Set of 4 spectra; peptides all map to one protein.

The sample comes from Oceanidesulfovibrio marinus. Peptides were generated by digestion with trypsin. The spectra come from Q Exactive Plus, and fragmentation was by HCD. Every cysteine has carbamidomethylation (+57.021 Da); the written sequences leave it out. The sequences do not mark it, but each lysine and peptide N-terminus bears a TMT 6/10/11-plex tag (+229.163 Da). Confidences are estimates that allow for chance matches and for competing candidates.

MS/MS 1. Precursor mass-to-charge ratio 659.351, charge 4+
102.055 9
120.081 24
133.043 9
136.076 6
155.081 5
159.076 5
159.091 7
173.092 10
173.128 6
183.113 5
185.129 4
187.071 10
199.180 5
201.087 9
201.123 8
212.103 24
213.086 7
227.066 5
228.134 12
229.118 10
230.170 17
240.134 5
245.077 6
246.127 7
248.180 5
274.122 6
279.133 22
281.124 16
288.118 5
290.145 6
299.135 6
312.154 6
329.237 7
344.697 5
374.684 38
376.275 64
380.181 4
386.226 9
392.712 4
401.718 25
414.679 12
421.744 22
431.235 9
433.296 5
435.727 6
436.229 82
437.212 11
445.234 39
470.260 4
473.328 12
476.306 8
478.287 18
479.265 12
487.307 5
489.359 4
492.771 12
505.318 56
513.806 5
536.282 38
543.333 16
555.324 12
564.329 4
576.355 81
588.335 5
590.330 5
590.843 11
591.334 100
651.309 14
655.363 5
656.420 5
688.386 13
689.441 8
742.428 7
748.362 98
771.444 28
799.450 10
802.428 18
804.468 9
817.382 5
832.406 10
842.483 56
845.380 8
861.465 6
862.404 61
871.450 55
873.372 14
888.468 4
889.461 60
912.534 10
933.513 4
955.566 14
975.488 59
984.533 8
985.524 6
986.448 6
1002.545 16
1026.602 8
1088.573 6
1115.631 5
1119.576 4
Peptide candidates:
- EAILDAIATAESTGEEDIAEK [near certain, 99%]
Peak labels:
- Imm-E, 102.06
- intact tag, 230.17
- AES internal, 288.12
- y1, 376.28
- y2-H2O, 487.31
- y2, 505.32
- b3, 543.33
- y3, 576.36
- b4, 656.42
- y4, 689.44
- b5, 771.44
- y5, 804.47
- b6, 842.48
- y6, 933.51
- b7, 955.57
- b8, 1026.60
- y8, 1119.58
Probably co-isolated: VFDPNSILNPDVFRD/3 at m/z 659.68, with y2 290.15, y3 437.21, b2 476.31, y4 536.28, b3 591.33, y5 651.31, b4 688.39, y6 748.36, b5 802.43, y7 862.40, b6 889.46, y8 975.49, b7 1002.55, y9 1088.57, b8 1115.63

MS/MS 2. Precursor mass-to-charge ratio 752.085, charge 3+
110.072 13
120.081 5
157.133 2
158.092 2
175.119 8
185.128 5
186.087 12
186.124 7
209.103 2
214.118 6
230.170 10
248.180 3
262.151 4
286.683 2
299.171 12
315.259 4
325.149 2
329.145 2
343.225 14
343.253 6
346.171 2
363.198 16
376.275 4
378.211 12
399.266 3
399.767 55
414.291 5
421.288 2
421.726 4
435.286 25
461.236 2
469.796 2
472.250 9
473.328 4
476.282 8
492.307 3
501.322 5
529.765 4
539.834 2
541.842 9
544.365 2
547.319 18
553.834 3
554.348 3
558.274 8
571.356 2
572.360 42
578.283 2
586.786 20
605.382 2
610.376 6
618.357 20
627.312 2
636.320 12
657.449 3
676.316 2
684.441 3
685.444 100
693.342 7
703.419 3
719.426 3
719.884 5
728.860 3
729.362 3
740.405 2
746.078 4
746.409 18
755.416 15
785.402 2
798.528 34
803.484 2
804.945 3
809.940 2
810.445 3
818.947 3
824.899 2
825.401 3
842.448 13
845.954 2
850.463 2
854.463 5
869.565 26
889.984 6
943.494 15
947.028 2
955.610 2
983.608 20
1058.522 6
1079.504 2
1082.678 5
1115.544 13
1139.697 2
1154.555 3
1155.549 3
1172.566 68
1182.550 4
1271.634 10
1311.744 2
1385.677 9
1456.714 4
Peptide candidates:
- IASAILANVGGDTSHAAITSR [near certain, 99%]
Peak labels:
- Imm-H, 110.07
- AI-CO internal, 157.13
- y1-NH3, 158.09
- y1, 175.12
- AI internal, 185.13
- AN internal, 186.09
- NV-CO internal, 186.12
- HA internal, 209.10
- NV internal, 214.12
- intact tag, 230.17
- y2, 262.15
- LAN internal, 299.17
- a1, 315.26
- VGGD internal, 329.15
- b1, 343.25
- y3-NH3, 346.17
- y3, 363.20
- y7^2+, 378.21
- b2, 414.29
- y8^2+, 421.73
- y9^2+, 472.25
- a3, 473.33
- y4, 476.28
- b3, 501.32
- y10^2+, 529.77
- a4, 544.37
- y5, 547.32
- b4-H2O, 554.35
- y11^2+, 558.27
- b4, 572.36
- y12^2+, 586.79
- y6, 618.36
- y13-H2O^2+, 627.31
- y13^2+, 636.32
- a5, 657.45
- b5, 685.44
- y14^2+, 693.34
- y15^2+, 728.86
- y15^2+ 13C, 729.36
- parent-H2O^3+, 746.08
- parent-NH3^3+, 746.41
- y7, 755.42
- y16^2+, 785.40
- b6, 798.53
- b15-H2O^2+, 809.94
- b15-H2O^2+ 13C, 810.45
- b15^2+, 818.95
- y8, 842.45
- b16-NH3^2+, 845.95
- b16^2+, 854.46
- b7, 869.57
- b17^2+, 889.98
- y9, 943.49
- a8, 955.61
- b8, 983.61
- y10, 1058.52
- b9, 1082.68
- y11, 1115.54
- b10, 1139.70
- y12-H2O, 1154.56
- y12-H2O 13C, 1155.55
- y12, 1172.57
- y13, 1271.63
- b12, 1311.74
- y14, 1385.68
- y15, 1456.71

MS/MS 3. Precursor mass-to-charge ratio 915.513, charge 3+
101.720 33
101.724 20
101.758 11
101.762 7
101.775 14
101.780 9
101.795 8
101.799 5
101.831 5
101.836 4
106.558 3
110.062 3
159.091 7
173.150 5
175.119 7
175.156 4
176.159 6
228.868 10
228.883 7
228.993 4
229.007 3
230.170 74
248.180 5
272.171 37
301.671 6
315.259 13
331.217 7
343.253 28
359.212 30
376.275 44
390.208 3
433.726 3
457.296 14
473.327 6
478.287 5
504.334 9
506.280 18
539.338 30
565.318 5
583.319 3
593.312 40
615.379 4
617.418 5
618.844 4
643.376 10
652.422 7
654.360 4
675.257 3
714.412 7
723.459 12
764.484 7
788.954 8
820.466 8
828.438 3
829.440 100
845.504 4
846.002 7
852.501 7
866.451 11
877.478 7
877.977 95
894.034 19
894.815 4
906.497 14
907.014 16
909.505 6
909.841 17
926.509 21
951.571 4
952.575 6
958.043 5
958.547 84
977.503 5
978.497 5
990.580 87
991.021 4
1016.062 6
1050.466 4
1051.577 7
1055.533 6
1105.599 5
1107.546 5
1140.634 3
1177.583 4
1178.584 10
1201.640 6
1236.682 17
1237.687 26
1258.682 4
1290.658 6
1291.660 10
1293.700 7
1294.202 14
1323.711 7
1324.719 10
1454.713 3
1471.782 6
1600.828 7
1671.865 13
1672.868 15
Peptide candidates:
- INWADPEINKDPEFLQK [near certain, 99%]
Peak labels:
- Imm-W, 159.09
- intact tag, 230.17
- a1, 315.26
- b1, 343.25
- y1, 376.28
- b2, 457.30
- y2, 504.33
- a3, 615.38
- y3, 617.42
- b3, 643.38
- b4, 714.41
- y4, 764.48
- y9^2+, 788.95
- b10^2+, 820.47
- b5, 829.44
- y10^2+, 845.50
- y10^2+ 13C, 846.00
- b11^2+, 877.98
- parent-H2O^3+, 909.51
- parent-NH3^3+, 909.84
- PEINKD internal, 926.51
- y12^2+, 958.55
- y6, 990.58
- b13^2+, 991.02
- y13^2+, 1016.06
- y14^2+, 1051.58
- b7, 1055.53
- y7, 1105.60
- y16^2+, 1201.64
Probably co-isolated: EFSPGMVEAIYK/2 at m/z 915.00, with b2 506.28, y2 539.34, b3 593.31, y3 652.42, y4 723.46, y5 852.50, y6 951.57, y9 1236.68, b10 1290.66, y10 1323.71

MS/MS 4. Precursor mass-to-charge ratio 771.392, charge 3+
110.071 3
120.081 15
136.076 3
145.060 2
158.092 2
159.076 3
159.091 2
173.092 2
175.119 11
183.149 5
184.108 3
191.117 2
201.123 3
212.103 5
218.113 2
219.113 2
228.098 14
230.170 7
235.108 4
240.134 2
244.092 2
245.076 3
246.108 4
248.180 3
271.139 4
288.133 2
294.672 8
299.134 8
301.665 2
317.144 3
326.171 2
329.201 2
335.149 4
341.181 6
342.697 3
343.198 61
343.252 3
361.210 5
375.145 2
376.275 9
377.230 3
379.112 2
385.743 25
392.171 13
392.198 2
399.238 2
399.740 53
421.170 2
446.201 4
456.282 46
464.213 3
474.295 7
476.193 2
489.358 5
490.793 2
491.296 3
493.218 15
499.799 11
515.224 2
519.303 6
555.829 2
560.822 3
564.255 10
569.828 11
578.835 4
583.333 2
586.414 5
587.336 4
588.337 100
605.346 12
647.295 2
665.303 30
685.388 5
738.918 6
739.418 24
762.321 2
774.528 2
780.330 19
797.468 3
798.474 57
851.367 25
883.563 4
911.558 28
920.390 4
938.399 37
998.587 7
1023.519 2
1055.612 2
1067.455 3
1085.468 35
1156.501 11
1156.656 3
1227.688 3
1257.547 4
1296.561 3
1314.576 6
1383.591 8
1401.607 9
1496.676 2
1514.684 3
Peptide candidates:
- MINPLISGTAFSADTATGCR [near certain, 99%]
Peak labels:
- Imm-F, 120.08
- SG internal, 145.06
- y1-NH3, 158.09
- GT internal, 159.08
- TA internal, 173.09
- y1, 175.12
- NP-CO internal, 184.11
- AF-CO internal, 191.12
- IS internal, 201.12
- NP internal, 212.10
- AF internal, 219.11
- SGT-H2O internal, 228.10
- intact tag, 230.17
- FS internal, 235.11
- SGT internal, 246.11
- SGTA internal, 317.14
- y2, 335.15
- b1, 361.21
- y3-NH3, 375.15
- y3, 392.17
- FSAD internal, 421.17
- b2-H2O, 456.28
- b2, 474.30
- y4-NH3, 476.19
- y4, 493.22
- y5, 564.26
- b3, 588.34
- y6-H2O, 647.30
- y6, 665.30
- b4, 685.39
- y7-H2O, 762.32
- y7, 780.33
- b5, 798.47
- y8, 851.37
- a6, 883.56
- b6, 911.56
- y9-H2O, 920.39
- y9, 938.40
- b7, 998.59
- b8, 1055.61
- y10-H2O, 1067.46
- y10, 1085.47
- y11, 1156.50
- b9, 1156.66
- b10, 1227.69
- y12, 1257.55
- y13-H2O, 1296.56
- y13, 1314.58
- y14-H2O, 1383.59
- y14, 1401.61
- y15-H2O, 1496.68
- y15, 1514.68

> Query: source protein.
Phosphoenolpyruvate synthase (DQK91_06945, A0A6P1ZK04).

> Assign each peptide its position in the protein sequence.
INWADPEINKDPEFLQK (107-123), EAILDAIATAESTGEEDIAEK (265-285), MINPLISGTAFSADTATGCR (304-323), IASAILANVGGDTSHAAITSR (523-543).

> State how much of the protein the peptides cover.
Sequence coverage is 7% (79 of 1201 residues).